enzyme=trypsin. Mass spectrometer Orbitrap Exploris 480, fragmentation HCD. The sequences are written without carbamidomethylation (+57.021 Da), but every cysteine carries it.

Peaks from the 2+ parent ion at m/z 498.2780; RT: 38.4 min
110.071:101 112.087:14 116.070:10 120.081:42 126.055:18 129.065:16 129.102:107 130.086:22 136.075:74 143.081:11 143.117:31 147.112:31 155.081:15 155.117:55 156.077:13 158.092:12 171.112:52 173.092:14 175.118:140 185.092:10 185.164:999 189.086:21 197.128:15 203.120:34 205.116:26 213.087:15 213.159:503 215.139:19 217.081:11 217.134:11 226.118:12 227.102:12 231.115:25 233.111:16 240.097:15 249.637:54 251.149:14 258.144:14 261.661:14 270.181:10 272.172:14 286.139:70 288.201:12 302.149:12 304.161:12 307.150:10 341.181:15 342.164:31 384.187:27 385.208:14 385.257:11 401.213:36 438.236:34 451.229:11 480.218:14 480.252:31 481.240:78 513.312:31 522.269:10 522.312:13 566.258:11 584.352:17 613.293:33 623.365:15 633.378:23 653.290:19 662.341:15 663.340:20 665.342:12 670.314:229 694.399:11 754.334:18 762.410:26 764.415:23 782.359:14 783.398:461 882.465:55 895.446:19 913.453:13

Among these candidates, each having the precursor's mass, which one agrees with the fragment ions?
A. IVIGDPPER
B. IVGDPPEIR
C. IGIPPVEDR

Option A, IVIGDPPER. Matches among the b and y ions: 10 for A, 7 for B and 3 for C.

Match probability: 0.99
Labelled peaks: imm R-NH3 (112.09), int IG-CO (143.12), y1-NH3 (158.09), int IG (171.11), y1 (175.12), int DP-CO (185.09), a2 (185.16), int DP (213.09), b2 (213.16), int PE (227.10), y4 2+ (249.64), int VIG (270.18), int IGD (286.14), y2 (304.16), y5 2+ (307.15), y3-NH3 (384.19), int VIGD (385.21), y3 (401.21), y4-H2O (480.25), y4-NH3 (481.24), y5 (613.29), y6-NH3 (653.29), y6 (670.31), y7 (783.40), y8 (882.47)